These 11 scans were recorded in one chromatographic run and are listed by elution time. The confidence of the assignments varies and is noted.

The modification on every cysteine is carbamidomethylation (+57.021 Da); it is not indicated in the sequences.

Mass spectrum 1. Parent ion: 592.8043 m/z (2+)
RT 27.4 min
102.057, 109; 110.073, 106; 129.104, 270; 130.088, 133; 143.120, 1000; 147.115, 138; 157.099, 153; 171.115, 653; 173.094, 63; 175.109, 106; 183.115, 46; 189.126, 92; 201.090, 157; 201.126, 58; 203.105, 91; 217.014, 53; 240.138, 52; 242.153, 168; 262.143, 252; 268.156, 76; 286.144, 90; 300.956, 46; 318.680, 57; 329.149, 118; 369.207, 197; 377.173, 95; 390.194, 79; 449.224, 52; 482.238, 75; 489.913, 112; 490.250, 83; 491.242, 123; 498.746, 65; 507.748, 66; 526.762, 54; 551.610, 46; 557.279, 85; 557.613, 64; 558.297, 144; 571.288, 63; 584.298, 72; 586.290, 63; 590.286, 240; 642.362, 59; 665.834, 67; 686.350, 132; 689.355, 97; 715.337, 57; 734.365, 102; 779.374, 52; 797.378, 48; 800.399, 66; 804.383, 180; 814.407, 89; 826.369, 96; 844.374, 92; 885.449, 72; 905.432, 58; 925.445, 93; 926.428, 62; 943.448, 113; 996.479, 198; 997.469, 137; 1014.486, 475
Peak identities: imm. E (102.057) | a2 (143.120) | b2 (171.115) | y2 (189.126) | b3 (242.153) | AEQ internal (329.149) | b5-NH3 (482.238) | b9^2+ (498.746) | y9^2+ (507.748) | y10^2+ (557.279) | y6 (686.350) | y7-NH3 (797.378) | y7 (814.407) | b8 (885.449) | y8-H2O (925.445) | y8-NH3 (926.428) | y8 (943.448) | b9 (996.479) | y9-NH3 (997.469) | y9 (1014.486)
Candidate peptides:
1. AVAEQKEEE[Dehydrated]VA [75%]
2. AVAEQKE[Dehydrated]EEVA [5%]
3. AVAEQKEE[Dehydrated]EVA [5%]
The fragments leave the site open.

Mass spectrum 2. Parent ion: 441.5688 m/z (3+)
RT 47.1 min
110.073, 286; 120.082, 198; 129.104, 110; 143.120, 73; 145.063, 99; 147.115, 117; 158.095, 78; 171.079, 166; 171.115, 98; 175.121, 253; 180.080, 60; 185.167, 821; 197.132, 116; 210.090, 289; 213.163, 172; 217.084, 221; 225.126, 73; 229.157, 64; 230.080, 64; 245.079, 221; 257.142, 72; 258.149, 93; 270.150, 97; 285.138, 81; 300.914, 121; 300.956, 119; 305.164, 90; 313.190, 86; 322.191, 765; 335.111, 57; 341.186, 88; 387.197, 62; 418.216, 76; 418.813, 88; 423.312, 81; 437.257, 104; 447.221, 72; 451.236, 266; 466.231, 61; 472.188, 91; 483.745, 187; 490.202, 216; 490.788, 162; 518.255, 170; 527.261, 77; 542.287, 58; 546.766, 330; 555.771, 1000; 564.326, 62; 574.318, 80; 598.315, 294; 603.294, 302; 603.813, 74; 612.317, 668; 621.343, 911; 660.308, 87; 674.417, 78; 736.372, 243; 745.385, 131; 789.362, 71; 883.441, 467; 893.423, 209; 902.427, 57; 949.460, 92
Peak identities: imm. F (120.082) | LG-CO internal (143.120) | GS internal (145.063) | y1-NH3 (158.095) | LG internal (171.115) | y1 (175.121) | a2 (185.167) | b2 (213.163) | LGS internal (258.149) | y2-NH3 (305.164) | y2 (322.191) | y3 (451.236) | y8^2+ (483.745) | y9-H2O^2+ (518.255) | y9^2+ (527.261) | y10-H2O^2+ (546.766) | y10^2+ (555.771) | y4 (564.326) | y11^2+ (612.317) | y5 (621.343) | y6 (736.372) | y8-NH3 (949.460)
Candidate peptides:
1. VLGSMVDGIEFR [75%]
2. something else [25%]

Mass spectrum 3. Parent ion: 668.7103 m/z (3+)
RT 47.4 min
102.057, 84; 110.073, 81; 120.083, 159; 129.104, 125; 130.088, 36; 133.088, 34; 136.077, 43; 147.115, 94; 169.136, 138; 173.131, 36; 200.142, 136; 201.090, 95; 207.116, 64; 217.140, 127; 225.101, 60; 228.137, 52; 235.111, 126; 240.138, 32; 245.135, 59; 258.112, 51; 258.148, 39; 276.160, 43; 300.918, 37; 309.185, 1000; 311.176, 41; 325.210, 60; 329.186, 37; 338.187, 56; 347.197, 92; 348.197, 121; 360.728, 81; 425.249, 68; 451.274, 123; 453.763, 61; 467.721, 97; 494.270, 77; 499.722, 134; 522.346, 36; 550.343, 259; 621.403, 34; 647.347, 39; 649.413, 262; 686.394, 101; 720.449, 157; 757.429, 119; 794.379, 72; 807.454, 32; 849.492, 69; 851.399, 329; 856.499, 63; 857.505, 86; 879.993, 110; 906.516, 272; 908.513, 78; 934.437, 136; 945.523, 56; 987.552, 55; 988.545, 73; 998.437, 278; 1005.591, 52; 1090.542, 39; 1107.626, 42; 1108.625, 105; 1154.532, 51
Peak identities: none made
Candidate peptides: unidentified

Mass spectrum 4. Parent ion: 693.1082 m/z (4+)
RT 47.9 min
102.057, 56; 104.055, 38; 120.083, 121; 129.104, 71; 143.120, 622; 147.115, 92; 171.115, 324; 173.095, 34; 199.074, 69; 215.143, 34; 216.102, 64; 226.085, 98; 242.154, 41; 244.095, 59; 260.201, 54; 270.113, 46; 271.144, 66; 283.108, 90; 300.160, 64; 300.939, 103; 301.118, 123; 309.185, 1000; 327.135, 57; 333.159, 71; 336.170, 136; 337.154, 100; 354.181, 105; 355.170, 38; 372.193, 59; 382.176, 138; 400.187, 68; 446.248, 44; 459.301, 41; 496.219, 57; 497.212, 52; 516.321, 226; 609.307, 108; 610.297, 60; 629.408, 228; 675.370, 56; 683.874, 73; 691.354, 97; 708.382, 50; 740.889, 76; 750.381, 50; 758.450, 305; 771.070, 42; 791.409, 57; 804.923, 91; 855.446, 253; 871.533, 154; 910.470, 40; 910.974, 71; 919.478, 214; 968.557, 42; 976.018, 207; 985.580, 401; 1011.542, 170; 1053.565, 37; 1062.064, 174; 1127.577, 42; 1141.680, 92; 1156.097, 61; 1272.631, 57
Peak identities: imm. E (102.057) | imm. M (104.055) | y1-H2O (129.104) | a2 (143.120) | y1 (147.115) | b2 (171.115) | SAG internal (216.102) | b3 (300.160) | QVGD internal (400.187) | y11^2+ (691.354) | y18^3+ (708.382) | y12^2+ (740.889) | y20^3+ (771.070) | y13^2+ (804.923) | y14^2+ (855.446) | y15-H2O^2+ (910.470) | y15-NH3^2+ (910.974) | y15^2+ (919.478) | y16^2+ (976.018) | y17^2+ (1011.542) | y8 (1053.565) | y18^2+ (1062.064) | y19^2+ (1127.577) | y20^2+ (1156.097)
Candidate peptides:
1. AVESAGMTALQTQVGDRYVVEEMRK selected as M+1 [99%]

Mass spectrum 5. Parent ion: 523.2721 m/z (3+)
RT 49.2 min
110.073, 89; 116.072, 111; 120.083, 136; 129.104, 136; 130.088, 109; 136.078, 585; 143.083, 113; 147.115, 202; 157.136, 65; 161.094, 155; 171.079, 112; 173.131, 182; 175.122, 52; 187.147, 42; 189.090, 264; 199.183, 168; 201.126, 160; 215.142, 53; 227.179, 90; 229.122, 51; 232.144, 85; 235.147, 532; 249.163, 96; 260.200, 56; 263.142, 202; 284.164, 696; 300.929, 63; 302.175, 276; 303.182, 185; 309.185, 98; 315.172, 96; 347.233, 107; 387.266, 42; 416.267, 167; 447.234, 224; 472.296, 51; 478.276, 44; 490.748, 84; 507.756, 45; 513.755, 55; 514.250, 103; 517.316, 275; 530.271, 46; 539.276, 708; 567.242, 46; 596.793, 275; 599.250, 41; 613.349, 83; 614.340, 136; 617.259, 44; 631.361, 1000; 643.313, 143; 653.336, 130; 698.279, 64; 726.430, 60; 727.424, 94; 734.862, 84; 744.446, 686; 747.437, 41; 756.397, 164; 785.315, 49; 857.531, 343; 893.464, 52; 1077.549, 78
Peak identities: imm. H (110.073) | imm. Y (136.078) | y1 (175.122) | a2 (235.147) | b2 (263.142) | y7^2+ (447.234) | y8^2+ (490.748) | y9-H2O^2+ (530.271) | y9^2+ (539.276) | y10^2+ (596.793) | y5 (643.313) | y11^2+ (653.336) | y12^2+ (734.862) | y6 (756.397) | y7 (893.464) | y9 (1077.549)
Candidate peptides:
1. VYIDPSHLELED[Dehydrated]R [45%]
2. VYIDPSHLELE[Dehydrated]DR [20%]
3. VYIDPSHLE[Dehydrated]LEDR [20%]
The fragments leave the site open.

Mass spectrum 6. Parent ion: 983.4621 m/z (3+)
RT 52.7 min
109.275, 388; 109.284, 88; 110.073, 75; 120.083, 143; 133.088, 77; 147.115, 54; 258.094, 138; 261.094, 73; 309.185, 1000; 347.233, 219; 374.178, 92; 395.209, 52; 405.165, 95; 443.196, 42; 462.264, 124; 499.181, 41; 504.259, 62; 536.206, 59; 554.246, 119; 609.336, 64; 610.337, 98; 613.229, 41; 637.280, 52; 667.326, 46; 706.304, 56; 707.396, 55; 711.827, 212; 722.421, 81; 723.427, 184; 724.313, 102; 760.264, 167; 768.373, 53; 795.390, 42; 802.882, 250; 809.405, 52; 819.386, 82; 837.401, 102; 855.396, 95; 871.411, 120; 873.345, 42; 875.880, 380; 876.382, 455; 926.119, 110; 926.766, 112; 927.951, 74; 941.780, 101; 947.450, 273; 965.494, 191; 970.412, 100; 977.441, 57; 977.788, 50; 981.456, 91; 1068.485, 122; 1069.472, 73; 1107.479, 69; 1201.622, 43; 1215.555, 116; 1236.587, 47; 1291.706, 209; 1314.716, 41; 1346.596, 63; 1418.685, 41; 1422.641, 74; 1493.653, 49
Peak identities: imm. H (110.073) | imm. F (120.083) | y3 (395.209) | y9^2+ (554.246) | y12^2+ (711.827) | y13^2+ (768.373) | b14-H2O^2+ (802.882) | y7 (855.396) | y8 (970.412) | prec-NH3^3+ (977.441) | y9 (1107.479) | y12 (1422.641)
Candidate peptides:
1. QTGNEN[Deamidated]MIILHCLPAFHDTETEYGR selected as M+1 [20%]
2. QTGN[Deamidated]ENMIILHCLPAFHDTETEYGR selected as M+1 [20%]
3. Q[Deamidated]TGNENMIILHCLPAFHDTETEYGR selected as M+1 [20%]
4. something else [40%]

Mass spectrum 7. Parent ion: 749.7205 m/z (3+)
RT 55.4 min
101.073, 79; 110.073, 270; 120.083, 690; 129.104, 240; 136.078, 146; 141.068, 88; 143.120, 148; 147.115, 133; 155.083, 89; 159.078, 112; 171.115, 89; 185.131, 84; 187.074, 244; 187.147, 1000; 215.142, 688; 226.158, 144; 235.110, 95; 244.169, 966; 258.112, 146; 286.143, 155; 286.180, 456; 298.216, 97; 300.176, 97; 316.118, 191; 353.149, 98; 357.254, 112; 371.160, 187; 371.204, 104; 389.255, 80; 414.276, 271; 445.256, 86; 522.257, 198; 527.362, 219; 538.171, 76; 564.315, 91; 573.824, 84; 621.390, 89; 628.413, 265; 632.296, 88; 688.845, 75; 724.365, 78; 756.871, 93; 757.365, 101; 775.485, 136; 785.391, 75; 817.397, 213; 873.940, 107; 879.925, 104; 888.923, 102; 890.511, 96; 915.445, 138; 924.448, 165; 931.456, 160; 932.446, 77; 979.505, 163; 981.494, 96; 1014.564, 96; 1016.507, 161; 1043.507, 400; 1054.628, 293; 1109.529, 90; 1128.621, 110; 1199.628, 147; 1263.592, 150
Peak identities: imm. H (110.073) | imm. Y (136.078) | a2 (187.147) | b2 (215.142) | GEA internal (258.112) | AVD internal (286.143) | b3 (286.180) | y3 (389.255) | y9^2+ (522.257) | y11^2+ (632.296) | y12^2+ (688.845) | y13^2+ (724.365) | y15-CH4SO^2+ (785.391) | y15^2+ (817.397) | y16^2+ (873.940) | y17^2+ (931.456) | y9-CH4SO (979.505) | y19^2+ (1016.507) | y9 (1043.507) | y11 (1263.592)
Candidate peptides:
1. TLAVDLGEALGYPAHM[Oxidation]SDLTR selected as M+1 [98%]

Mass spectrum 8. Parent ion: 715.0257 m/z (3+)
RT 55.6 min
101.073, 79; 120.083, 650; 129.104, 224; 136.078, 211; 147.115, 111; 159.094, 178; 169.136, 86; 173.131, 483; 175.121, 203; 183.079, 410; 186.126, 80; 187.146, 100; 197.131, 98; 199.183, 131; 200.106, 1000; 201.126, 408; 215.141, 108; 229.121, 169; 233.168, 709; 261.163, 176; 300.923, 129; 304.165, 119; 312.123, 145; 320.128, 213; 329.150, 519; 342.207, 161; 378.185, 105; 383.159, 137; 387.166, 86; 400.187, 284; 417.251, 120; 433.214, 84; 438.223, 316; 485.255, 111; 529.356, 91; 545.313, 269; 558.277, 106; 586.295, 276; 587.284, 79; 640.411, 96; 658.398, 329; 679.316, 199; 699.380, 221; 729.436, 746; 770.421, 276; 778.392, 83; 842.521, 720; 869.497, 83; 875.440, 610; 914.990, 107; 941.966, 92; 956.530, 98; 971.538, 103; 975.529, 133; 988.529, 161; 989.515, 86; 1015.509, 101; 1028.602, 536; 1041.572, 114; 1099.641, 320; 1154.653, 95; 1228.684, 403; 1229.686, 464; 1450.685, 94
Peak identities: imm. F (120.083) | y1-H2O (129.104) | imm. Y (136.078) | y1 (147.115) | y2-H2O (186.126) | a2 (233.168) | b2 (261.163) | GDF internal (320.128) | b4 (433.214) | y5 (485.255) | y6 (586.295) | y7 (699.380) | y8 (770.421) | y9 (869.497) | y18^2+ (941.966) | y10 (956.530) | y14 (1450.685)
Candidate peptides:
1. FIGDFLN[Deamidated]DYTSVAITGSHGK [90%]

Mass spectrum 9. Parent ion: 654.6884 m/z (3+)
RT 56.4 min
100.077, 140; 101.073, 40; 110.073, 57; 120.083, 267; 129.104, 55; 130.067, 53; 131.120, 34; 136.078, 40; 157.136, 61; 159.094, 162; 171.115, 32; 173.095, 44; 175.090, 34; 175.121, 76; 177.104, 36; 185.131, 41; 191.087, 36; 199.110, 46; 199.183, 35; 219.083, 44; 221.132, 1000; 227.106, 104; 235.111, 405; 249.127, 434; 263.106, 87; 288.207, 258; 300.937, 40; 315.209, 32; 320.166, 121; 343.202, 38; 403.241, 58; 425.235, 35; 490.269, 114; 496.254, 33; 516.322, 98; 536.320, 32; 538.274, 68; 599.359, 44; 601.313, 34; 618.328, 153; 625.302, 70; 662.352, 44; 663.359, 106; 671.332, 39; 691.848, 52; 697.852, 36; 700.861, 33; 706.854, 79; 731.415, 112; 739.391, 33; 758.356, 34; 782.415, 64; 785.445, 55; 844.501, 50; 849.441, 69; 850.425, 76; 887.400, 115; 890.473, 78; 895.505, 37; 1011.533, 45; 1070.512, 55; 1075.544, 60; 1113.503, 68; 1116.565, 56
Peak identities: imm. Q (101.073) | imm. F (120.083) | y1 (175.121) | y4 (490.269) | y5 (618.328) | b12-NH3^2+ (663.359) | y6 (731.415) | y7 (844.501) | b8 (890.473) | b10 (1116.565)
Candidate peptides:
1. KFSELGLDPELLQSVER selected as M+2 [90%]

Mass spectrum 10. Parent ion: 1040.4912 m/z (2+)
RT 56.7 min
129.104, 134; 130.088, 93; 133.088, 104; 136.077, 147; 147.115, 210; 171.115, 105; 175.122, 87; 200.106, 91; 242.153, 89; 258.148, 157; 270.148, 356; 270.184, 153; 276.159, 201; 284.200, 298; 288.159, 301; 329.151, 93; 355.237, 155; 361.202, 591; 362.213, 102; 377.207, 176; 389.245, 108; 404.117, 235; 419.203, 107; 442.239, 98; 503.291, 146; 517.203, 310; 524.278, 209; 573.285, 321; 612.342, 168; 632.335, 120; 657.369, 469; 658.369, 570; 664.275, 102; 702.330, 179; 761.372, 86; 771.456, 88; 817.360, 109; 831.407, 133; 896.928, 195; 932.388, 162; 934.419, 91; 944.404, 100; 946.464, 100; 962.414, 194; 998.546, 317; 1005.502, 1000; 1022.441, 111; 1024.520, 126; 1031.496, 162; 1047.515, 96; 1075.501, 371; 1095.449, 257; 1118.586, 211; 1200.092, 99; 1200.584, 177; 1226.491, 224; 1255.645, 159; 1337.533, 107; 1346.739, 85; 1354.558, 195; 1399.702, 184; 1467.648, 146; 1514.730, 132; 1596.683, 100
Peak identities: y1-H2O (129.104) | y1-NH3 (130.088) | y1 (147.115) | y2-H2O (258.148) | b3-H2O (270.148) | y2 (276.159) | b3 (288.159) | y3 (389.245) | b4 (419.203) | y4 (503.291) | y5 (632.335) | y6 (761.372) | y14^2+ (831.407) | y15^2+ (896.928) | a9 (934.419) | b9-H2O (944.404) | y16^2+ (946.464) | b9 (962.414) | y8 (1005.502) | prec-H2O^2+ (1031.496) | b10 (1075.501) | y9 (1118.586) | y10 (1255.645) | y12 (1399.702) | y13 (1514.730)
Candidate peptides:
1. TSVMFDGSHLPFEENLEK [90%]

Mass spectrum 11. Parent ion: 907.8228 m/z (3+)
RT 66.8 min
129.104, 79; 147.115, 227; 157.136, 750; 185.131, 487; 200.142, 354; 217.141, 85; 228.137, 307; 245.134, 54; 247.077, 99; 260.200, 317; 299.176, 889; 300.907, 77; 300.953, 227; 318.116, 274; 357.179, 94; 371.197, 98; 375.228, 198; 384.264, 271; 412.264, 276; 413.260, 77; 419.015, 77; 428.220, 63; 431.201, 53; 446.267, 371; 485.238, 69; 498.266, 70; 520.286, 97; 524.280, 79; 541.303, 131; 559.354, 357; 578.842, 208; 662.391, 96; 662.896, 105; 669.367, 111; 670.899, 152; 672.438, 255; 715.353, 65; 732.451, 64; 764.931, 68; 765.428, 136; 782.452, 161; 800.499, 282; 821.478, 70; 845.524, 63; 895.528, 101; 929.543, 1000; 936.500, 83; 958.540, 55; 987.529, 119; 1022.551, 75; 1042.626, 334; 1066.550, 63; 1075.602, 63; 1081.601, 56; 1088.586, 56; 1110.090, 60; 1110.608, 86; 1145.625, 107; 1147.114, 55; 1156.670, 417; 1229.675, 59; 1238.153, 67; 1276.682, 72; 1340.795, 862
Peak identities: y1-H2O (129.104) | y1 (147.115) | b2 (247.077) | y2 (260.200) | b3 (318.116) | b4 (431.201) | y4 (520.286) | y6 (732.451) | y7 (845.524) | y20^2+ (1110.090) | y21^2+ (1145.625) | y11 (1276.682)
Candidate peptides:
1. MDALAATSLDKIDVSTNEILVEMIK selected as M+1 [90%]

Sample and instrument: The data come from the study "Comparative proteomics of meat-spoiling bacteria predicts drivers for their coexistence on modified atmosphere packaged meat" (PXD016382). Conditions of this sample: material: bacterial cells; medium: meat simulation medium; time: exponential growth phase. The digesting enzyme was trypsin. Fragment spectra were generated by HCD and measured on Q Exactive HF-X.